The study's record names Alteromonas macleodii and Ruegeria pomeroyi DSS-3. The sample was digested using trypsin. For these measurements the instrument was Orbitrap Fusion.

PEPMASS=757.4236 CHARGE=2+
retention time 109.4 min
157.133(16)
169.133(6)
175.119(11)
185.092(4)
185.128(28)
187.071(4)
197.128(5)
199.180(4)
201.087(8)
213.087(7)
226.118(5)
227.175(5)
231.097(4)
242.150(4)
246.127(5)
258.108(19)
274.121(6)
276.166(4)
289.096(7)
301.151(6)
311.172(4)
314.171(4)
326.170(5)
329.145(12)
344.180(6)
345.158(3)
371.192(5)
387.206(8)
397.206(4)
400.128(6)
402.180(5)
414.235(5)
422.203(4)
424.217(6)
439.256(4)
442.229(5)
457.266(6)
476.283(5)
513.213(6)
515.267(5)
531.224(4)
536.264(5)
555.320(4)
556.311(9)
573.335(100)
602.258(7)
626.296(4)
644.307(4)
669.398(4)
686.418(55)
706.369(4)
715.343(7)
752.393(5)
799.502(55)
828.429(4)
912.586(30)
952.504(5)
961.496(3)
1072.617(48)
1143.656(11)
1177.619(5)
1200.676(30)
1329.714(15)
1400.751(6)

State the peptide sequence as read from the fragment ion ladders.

Precursor (2+) at m/z 757.4236: neutral mass 1512.833 Da.

y ions in order from the C-terminus, measured from water plus a proton (19.018):
y1 175.119: +156.101 = R
y2 276.166: +101.047 = T
y4 476.283: +200.117 = a gap consistent with L/I + S, or T + V
y5 573.335: +97.052 = P
y6 686.418: +113.083 = L/I
y7 799.502: +113.084 = L/I
y8 912.586: +113.084 = L/I
y9 1072.617: +160.031 = C(+57.02)
y10 1143.656: +71.039 = A
y11 1200.676: +57.020 = G
y12 1329.714: +129.038 = E
y13 1400.751: +71.037 = A
Step from the final y ion to the whole peptide (MH+): 113.09 = L/I

b fragments, read from the N-terminus, starting with one proton (1.007):
b2 185.128: +184.121 = a gap consistent with A + L/I
b3 314.171: +129.043 = E
b4 371.192: +57.021 = G
b5 442.229: +71.037 = A
b6 602.258: +160.029 = C(+57.02)
b7 715.343: +113.085 = L/I
b8 828.429: +113.086 = L/I

Result: LAEGAC[Carbamidomethyl]LLLP<200.117>TR, incomplete where a mass is shown. I and L are not distinguished.

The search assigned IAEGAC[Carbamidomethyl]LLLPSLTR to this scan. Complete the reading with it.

200.117 = SL (calculated 200.116)
The whole peptide comes to 1512.833 Da, against 1512.833 measured.

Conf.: very strong, 99%
Peak labels: 157.133 a2, 175.119 y1, 185.092 internal-PS, 185.128 b2, 187.071 internal-EG, 199.180 internal-LL-CO, 201.087 internal-AE, 227.175 internal-LL, 246.127 internal-C[Carbamidomethyl]L-CO, 258.108 internal-AEG, 274.121 internal-C[Carbamidomethyl]L, 276.166 y2, 289.096 internal-GAC[Carbamidomethyl], 314.171 b3, 329.145 internal-AEGA, 345.158 internal-AC[Carbamidomethyl]L, 371.192 b4, 387.206 internal-C[Carbamidomethyl]LL, 402.180 internal-GAC[Carbamidomethyl]L, 414.235 a5, 424.217 b5-H2O, 442.229 b5, 476.283 y4, 555.320 y5-H2O, 556.311 y5-NH3, 573.335 y5, 602.258 b6, 669.398 y6-NH3, 686.418 y6, 715.343 b7, 799.502 y7, 828.429 b8, 912.586 y8, 1072.617 y9, 1143.656 y10, 1200.676 y11, 1329.714 y12, 1400.751 y13
Probably mixed in: GIPVMAHIGLTPQSINTLGGYK (3+), giving 706.369 b7, 752.393 y7, 952.504 y9, 1177.619 y11